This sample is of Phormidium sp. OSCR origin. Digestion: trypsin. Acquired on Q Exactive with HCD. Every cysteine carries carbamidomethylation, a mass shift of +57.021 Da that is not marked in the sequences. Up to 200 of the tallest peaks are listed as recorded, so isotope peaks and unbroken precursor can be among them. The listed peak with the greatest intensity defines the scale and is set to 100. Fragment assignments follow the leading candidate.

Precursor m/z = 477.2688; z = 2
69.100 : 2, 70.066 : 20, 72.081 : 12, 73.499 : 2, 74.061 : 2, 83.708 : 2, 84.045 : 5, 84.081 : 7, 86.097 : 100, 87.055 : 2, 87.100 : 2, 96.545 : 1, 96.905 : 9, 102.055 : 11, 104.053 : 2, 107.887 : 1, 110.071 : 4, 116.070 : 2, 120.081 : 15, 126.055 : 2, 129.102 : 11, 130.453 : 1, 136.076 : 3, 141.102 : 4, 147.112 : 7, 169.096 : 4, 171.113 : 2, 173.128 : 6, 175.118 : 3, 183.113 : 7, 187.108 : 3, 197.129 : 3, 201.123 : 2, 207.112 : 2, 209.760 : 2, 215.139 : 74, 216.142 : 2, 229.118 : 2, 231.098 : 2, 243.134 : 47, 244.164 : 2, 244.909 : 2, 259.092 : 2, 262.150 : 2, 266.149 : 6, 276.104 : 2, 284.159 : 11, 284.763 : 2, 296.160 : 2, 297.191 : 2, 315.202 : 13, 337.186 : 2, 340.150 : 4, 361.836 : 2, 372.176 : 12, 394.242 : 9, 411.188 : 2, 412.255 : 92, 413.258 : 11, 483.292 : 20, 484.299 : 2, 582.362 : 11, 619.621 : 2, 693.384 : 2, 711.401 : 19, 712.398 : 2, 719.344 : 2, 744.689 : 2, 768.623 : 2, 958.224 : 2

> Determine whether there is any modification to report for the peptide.
No, none.

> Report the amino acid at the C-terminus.
Residue: lysine (K).

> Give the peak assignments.
147.112 -> y1 | 315.202 -> y3 | 412.255 -> y4 | 483.292 -> y5 | 582.362 -> y6 | 711.401 -> y7 | 243.134 -> b2 | 372.176 -> b3 | 129.102 -> y1-H2O | 201.123 -> y2-NH3 | 297.191 -> y3-H2O | 394.242 -> y4-H2O | 215.139 -> a2 | 141.102 -> int(AP-CO) | 169.096 -> int(AP) | 171.113 -> int(VA) | 229.118 -> int(EV) | 231.098 -> int(EE-CO) | 259.092 -> int(EE) | 266.149 -> int(APP) | 337.186 -> int(APPA) | 70.066 -> Imm-P | 72.081 -> Imm-V | 84.045 -> Imm-E-H2O | 84.081 -> Imm-K-NH3 | 86.097 -> Imm-L/I | 102.055 -> Imm-E | 87.100 -> Imm-L/I isotope | 216.142 -> a2 isotope | 413.258 -> y4 isotope | 484.299 -> y5 isotope | 712.398 -> y7 isotope

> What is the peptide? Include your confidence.
LEEVAPPAK
Match probability: 99%